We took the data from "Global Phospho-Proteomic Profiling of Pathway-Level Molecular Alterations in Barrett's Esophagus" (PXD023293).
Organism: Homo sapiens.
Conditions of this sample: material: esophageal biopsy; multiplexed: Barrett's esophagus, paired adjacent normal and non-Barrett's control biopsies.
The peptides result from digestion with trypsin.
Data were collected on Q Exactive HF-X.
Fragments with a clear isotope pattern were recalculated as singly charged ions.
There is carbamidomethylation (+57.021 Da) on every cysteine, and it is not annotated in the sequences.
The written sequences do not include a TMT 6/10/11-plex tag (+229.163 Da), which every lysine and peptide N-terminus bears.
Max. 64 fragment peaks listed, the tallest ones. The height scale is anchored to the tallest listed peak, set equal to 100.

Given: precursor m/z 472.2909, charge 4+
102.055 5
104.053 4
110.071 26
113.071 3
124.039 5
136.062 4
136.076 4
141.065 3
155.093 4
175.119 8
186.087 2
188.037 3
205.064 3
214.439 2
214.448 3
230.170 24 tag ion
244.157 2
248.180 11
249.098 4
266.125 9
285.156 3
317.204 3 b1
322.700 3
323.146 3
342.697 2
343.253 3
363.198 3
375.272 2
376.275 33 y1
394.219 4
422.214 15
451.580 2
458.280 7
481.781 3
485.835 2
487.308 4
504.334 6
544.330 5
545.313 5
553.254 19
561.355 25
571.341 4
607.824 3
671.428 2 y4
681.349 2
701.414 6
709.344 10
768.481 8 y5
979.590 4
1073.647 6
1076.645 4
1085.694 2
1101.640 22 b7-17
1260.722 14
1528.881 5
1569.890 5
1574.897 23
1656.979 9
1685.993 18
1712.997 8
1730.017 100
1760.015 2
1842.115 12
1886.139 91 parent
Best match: SKGSGSRPPTPK, good, 90%
Formula: C74[13C]12H147N20[15N]3O23
Calculated monoisotopic mass: 1885.1354 Da
Precursor mass error: -0.5 ppm
Explained intensity: 28%
Organism: Homo sapiens
Measured neutral mass: 1885.134 Da
Order not fixed by the main ion series: K2-R7, P9-P11